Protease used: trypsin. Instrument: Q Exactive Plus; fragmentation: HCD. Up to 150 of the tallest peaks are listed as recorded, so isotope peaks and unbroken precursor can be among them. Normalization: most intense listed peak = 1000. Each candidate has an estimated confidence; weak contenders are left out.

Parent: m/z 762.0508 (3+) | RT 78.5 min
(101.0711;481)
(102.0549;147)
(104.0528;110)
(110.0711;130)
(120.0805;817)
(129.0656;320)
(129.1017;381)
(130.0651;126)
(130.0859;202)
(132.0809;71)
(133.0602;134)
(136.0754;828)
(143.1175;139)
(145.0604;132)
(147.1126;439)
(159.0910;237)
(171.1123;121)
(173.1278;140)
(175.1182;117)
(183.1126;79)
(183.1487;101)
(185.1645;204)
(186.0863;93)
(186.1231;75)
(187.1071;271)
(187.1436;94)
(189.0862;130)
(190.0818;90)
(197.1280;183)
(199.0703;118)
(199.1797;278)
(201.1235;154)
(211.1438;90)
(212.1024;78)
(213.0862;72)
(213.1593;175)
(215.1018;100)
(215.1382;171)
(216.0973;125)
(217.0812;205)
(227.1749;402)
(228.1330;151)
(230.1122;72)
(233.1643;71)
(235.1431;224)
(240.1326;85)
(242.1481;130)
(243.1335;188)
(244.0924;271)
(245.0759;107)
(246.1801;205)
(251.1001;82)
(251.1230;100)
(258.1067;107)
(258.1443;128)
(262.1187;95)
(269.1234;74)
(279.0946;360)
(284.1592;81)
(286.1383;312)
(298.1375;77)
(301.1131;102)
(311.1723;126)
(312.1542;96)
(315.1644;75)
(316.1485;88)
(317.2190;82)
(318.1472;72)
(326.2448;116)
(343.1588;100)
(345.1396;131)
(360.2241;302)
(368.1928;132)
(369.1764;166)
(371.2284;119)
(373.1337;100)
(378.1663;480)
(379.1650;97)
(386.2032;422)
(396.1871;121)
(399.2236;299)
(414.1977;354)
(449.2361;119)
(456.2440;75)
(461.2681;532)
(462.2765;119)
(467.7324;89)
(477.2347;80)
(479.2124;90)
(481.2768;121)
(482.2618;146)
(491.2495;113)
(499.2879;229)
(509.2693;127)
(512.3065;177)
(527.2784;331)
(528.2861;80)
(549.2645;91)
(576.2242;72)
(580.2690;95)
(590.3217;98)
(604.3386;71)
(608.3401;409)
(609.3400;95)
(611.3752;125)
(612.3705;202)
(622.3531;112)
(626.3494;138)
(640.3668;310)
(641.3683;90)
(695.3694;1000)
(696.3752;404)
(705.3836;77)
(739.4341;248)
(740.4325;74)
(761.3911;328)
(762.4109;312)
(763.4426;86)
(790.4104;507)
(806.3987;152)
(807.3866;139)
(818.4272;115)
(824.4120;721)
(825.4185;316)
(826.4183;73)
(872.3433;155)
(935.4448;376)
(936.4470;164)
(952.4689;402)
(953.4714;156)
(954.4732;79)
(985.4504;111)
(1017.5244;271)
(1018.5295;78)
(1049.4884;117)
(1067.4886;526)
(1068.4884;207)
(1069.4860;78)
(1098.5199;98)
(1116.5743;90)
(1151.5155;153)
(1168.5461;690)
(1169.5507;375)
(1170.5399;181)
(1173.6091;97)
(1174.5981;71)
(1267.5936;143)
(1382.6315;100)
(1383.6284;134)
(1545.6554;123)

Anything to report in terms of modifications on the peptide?
Yes, namely deamidation on N3.

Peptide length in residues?
A total of 21 residues.

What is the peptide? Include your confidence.
GAN(+0.98)GIIIVYDVTDQESFTNVK - 98%

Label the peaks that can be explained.
147.1126 is y1 +K; 246.1801 is y2 +V; 360.2241 is y3 +N; 461.2681 is y4 +T; 608.3401 is y5 +F; 695.3694 is y6 +S; 824.4120 is y7 +E; 952.4689 is y8 +Q; 1067.4886 is y9 +D; 1168.5461 is y10 +T; 1382.6315 is y12 +DV; 129.0656 is b2 +GA; 244.0924 is b3 +N(+0.98); 301.1131 is b4 +G; 414.1977 is b5 +I; 527.2784 is b6 +I; 640.3668 is b7 +I; 739.4341 is b8 +V; 1017.5244 is b10 +YD; 129.1017 is y1-H2O; 130.0859 is y1-NH3; 590.3217 is y5-H2O; 806.3987 is y7-H2O; 807.3866 is y7-NH3; 935.4448 is y8-NH3; 467.7324 is y8-H2O²⁺; 1049.4884 is y9-H2O; 1151.5155 is y10-NH3; 396.1871 is b5-H2O; 509.2693 is b6-H2O; 622.3531 is b7-H2O; 101.0711 is a2; 216.0973 is a3; 386.2032 is a5; 499.2879 is a6; 612.3705 is a7; 143.1175 is GI-CO internal; 171.1123 is GI internal; 173.1278 is VT-CO internal; 183.1126 is VT-H2O internal; 185.1645 is IV-CO internal; 187.1071 is DV-CO internal; 189.0862 is TD-CO internal; 199.0703 is TD-H2O internal; 199.1797 is II-CO internal; 201.1235 is VT internal; 213.1593 is IV internal; 215.1018 is DV internal; 217.0812 is TD internal; 227.1749 is II internal; 230.1122 is QE-CO internal; 251.1001 is YD-CO internal; 258.1067 is QE internal; 279.0946 is YD internal; 286.1383 is N(+0.98)GI internal; 298.1375 is DVT-H2O internal; 315.1644 is TNV internal; 316.1485 is DVT internal; 326.2448 is IIV internal; 345.1396 is TDQ internal; 373.1337 is DQE internal; 378.1663 is VYD internal; 399.2236 is N(+0.98)GII internal; 477.2347 is VYDV internal; 479.2124 is YDVT internal; 491.2495 is IVYD internal; 102.0549 is imm(E); 120.0805 is imm(F); 136.0754 is imm(Y); 528.2861 is b6 iso1; 609.3400 is y5 iso1; 641.3683 is b7 iso1; 696.3752 is y6 iso1; 740.4325 is b8 iso1; 825.4185 is y7 iso1; 826.4183 is y7 iso2; 936.4470 is y8-NH3 iso1; 953.4714 is y8 iso1; 954.4732 is y8 iso2; 1018.5295 is b10 iso1; 1068.4884 is y9 iso1; 1069.4860 is y9 iso2; 1169.5507 is y10 iso1; 1383.6284 is y12 iso1

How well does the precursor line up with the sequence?
Calculation gives m/z 762.0496, hence an error of +1.5 ppm.

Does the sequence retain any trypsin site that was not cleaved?
No site was missed.

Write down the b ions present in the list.
b2, b3, b4, b5, b6, b7, b8 and b10.

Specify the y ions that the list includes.
y1, y2, y3, y4, y5, y6, y7, y8, y9, y10 and y12.